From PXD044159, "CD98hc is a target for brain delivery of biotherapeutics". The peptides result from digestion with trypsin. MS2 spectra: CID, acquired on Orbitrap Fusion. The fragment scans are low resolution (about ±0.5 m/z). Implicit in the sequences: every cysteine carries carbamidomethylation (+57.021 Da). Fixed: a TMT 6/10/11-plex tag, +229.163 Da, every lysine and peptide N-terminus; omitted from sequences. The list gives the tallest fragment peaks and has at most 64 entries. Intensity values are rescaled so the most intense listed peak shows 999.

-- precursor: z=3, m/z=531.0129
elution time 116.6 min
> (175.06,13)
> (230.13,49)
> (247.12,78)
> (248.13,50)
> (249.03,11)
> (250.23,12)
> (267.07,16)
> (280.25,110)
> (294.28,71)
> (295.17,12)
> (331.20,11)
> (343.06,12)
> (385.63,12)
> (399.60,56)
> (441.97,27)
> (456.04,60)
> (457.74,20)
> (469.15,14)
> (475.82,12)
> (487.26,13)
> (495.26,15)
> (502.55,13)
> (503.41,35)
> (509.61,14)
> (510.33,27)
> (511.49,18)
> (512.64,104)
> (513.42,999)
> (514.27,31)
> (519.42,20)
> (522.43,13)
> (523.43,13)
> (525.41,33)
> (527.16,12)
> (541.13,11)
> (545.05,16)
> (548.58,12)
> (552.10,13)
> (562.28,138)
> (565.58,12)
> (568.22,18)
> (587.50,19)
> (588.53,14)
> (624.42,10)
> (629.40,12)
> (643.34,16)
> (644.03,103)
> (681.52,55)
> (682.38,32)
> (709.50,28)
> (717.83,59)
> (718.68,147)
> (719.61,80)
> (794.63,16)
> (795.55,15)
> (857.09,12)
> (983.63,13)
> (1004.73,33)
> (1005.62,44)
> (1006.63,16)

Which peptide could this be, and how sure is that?
1. KPLILVYMR 99%

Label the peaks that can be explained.
294.28,b1^2+
399.60,b3^2+
456.04,b4^2+
512.64,b5^2+
562.28,b6^2+
681.52,y5
1004.73,y8

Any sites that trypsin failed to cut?
No site was missed.

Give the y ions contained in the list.
y5 and y8.

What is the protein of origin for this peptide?
Deubiquitinase OTUD6B (OTUD6B, Q8N6M0), residues 261 to 269.